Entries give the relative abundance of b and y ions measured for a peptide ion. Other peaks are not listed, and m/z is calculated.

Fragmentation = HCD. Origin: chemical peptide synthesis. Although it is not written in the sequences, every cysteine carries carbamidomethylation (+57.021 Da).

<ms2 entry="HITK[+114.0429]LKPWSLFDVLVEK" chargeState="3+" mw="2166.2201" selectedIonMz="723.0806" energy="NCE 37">
<mass>147.113 251.150 276.155 352.198 375.224 466.787 488.308 559.827 587.376 594.336 603.343 659.885 702.403 707.420 733.419 790.933 835.515 840.467 849.472 959.046 962.556 1049.588 1235.667 1332.720</mass>
<h>59.0 100.0 44.0 13.0 33.0 6.0 23.0 7.0 16.0 27.0 16.0 18.0 13.0 40.0 15.0 73.0 21.0 23.0 17.0 10.0 10.0 26.0 18.0 22.0</h>
<assignment>"y1" "b2" "y2" "b3" "y3" "b7++" "y4" "b8++" "y5" "b4" "b9++" "b10++" "y6" "b5" "b11++" "b12++" "b6" "b13++" "y7" "y15++" "y8" "y9" "y10" "y11"</assignment>
</ms2>

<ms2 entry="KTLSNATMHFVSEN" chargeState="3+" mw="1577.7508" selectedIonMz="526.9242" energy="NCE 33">
<mass>133.061 230.150 343.234 349.135 430.266 492.750 544.309 566.284 615.346 615.819 659.335 716.394 723.856 847.434 984.493</mass>
<h>100.0 4.0 3.0 2.0 1.0 64.0 4.0 38.0 3.0 14.0 11.0 2.0 3.0 10.0 6.0</h>
<assignment>"y1" "b2" "b3" "y3" "b4" "b9++" "b5" "b10++" "b6" "b11++" "b12++" "b7" "b13++" "b8" "b9"</assignment>
</ms2>

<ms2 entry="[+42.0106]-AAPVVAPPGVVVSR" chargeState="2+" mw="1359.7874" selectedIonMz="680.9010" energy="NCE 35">
<mass>175.119 185.092 262.151 282.145 357.219 361.219 381.213 405.745 460.288 480.282 551.319 616.378 713.430 810.483 881.520 980.589 1079.657 1176.710</mass>
<h>5.0 3.0 2.0 28.0 4.0 1.0 37.0 18.0 2.0 12.0 1.0 3.0 10.0 100.0 49.0 30.0 6.0 2.0</h>
<assignment>"y1" "b2" "y2" "b3" "y7++" "y3" "b4" "y8++" "y4" "b5" "b6" "y6" "y7" "y8" "y9" "y10" "y11" "y12"</assignment>
</ms2>

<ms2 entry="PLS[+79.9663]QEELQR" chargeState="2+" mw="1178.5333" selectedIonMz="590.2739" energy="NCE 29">
<mass>175.119 211.144 303.178 378.142 416.262 545.304 635.244 674.347 764.286 802.405 969.404 1005.429 1082.488</mass>
<h>37.0 71.0 23.0 35.0 36.0 56.0 12.0 68.0 12.0 63.0 100.0 5.0 15.0</h>
<assignment>"y1" "b2" "y2" "b3" "y3" "y4" "b5" "y5" "b6" "y6" "y7" "b8" "y8"</assignment>
</ms2>

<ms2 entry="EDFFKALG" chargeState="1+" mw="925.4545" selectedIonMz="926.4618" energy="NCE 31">
<mass>189.123 245.077 388.255 392.145 535.324 539.214 667.309 682.392 738.346 851.430</mass>
<h>2.0 63.0 38.0 100.0 8.0 20.0 12.0 5.0 87.0 25.0</h>
<assignment>"y2" "b2" "y4" "b3" "y5" "b4" "b5" "y6" "b6" "b7"</assignment>
</ms2>

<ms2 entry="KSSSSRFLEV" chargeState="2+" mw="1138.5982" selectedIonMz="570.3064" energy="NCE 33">
<mass>118.086 216.134 247.129 390.198 447.246 511.767 633.331 663.382 750.414 780.400 837.446 893.484 924.479 1011.511 1022.527</mass>
<h>16.9 10.8 3.1 3.1 10.8 32.3 3.1 1.5 9.2 1.5 13.9 4.6 47.7 100.0 7.7</h>
<assignment>"y1" "b2" "y2" "b4" "b8++" "b9++" "b6" "y5" "y6" "b7" "y7" "b8" "y8" "y9" "b9"</assignment>
</ms2>

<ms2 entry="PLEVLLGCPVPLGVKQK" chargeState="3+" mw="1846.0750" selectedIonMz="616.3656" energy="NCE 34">
<mass>147.113 211.144 275.171 340.187 385.250 403.266 439.255 483.311 502.335 552.339 559.356 591.837 648.379 665.423 672.440 704.921 722.445 754.455 769.493 818.976 868.561 882.475 965.614 1078.597 1182.666 1295.750</mass>
<h>3.0 13.0 4.0 18.0 22.0 11.0 15.0 3.0 2.0 23.0 15.0 3.0 2.0 17.0 7.0 2.0 10.0 1.0 100.0 2.0 3.0 20.0 20.0 1.0 4.0 1.0</h>
<assignment>"y1" "b2" "y2" "b3" "y7++" "y3" "b4" "y9++" "y4" "b5" "y5" "y11++" "y12++" "b6" "y6" "y13++" "b7" "y14++" "y7" "y15++" "y8" "b8" "y9" "b10" "y11" "y12"</assignment>
</ms2>

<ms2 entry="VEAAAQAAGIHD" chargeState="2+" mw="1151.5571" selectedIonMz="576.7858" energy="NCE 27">
<mass>134.045 229.118 271.104 300.155 371.193 391.693 441.209 442.230 462.730 510.267 512.246 527.252 570.288 583.283 641.325 711.342 712.362 782.379 853.416 924.453 1053.496</mass>
<h>6.0 91.0 19.0 48.0 25.0 9.0 27.0 17.0 19.0 6.0 30.0 6.0 7.0 43.0 8.0 34.0 11.0 61.0 43.0 100.0 10.0</h>
<assignment>"y1" "b2" "y2" "b3" "b4" "y8++" "y4" "b5" "y10++" "b11++" "y5" "y11++" "b6" "y6" "b7" "y7" "b8" "y8" "y9" "y10" "y11"</assignment>
</ms2>

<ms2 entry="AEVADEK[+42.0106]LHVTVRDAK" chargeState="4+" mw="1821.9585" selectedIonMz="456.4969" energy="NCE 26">
<mass>147.113 201.087 218.150 300.155 463.264 484.932 508.611 519.806 541.634 604.859 618.317 669.380 689.394 726.894 762.412 788.462 925.521</mass>
<h>7.0 49.0 17.0 4.0 9.0 15.0 44.0 9.0 18.0 19.0 9.0 35.0 8.0 100.0 92.0 2.0 3.0</h>
<assignment>"y1" "b2" "y2" "b3" "y8++" "y12+++" "y13+++" "y9++" "y14+++" "y10++" "b11++" "y11++" "y6" "y12++" "y13++" "y7" "y8"</assignment>
</ms2>

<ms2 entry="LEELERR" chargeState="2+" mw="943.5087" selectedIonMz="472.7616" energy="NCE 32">
<mass>175.119 243.134 287.177 331.220 351.698 372.177 416.220 460.263 485.261 573.347 614.303 770.404 831.432</mass>
<h>76.0 74.0 50.0 49.0 100.0 35.0 37.0 6.0 8.0 8.0 7.0 26.0 11.0</h>
<assignment>"y1" "b2" "y4++" "y2" "y5++" "b3" "y6++" "y3" "b4" "y4" "b5" "b6" "y6"</assignment>
</ms2>

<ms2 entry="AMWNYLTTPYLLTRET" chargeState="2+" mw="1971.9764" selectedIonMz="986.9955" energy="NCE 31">
<mass>203.085 389.164 405.209 503.207 506.257 619.341 666.270 732.425 779.354 880.402 895.488 981.450 992.541 1093.589 1194.636 1307.721 1470.784 1584.827</mass>
<h>6.0 11.0 7.0 15.0 18.0 16.0 24.0 9.0 6.0 3.0 3.0 2.0 100.0 44.0 82.0 55.0 19.0 11.0</h>
<assignment>"b2" "b3" "y3" "b4" "y4" "y5" "b5" "y6" "b6" "b7" "y7" "b8" "y8" "y9" "y10" "y11" "y12" "y13"</assignment>
</ms2>

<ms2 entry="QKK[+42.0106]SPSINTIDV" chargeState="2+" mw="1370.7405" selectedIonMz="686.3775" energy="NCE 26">
<mass>118.086 233.113 346.197 427.266 447.245 463.259 513.783 514.298 570.325 627.838 698.383 811.467 858.457 925.510 945.489 1026.558 1115.594 1139.642 1254.669</mass>
<h>3.0 43.0 14.0 10.0 7.0 15.0 100.0 42.0 41.0 81.0 5.0 29.0 27.0 21.0 6.0 29.0 2.0 15.0 2.0</h>
<assignment>"y1" "y2" "y3" "b3" "y4" "b8++" "b9++" "b4" "b10++" "b11++" "b6" "b7" "y8" "b8" "y9" "b9" "y10" "b10" "b11"</assignment>
</ms2>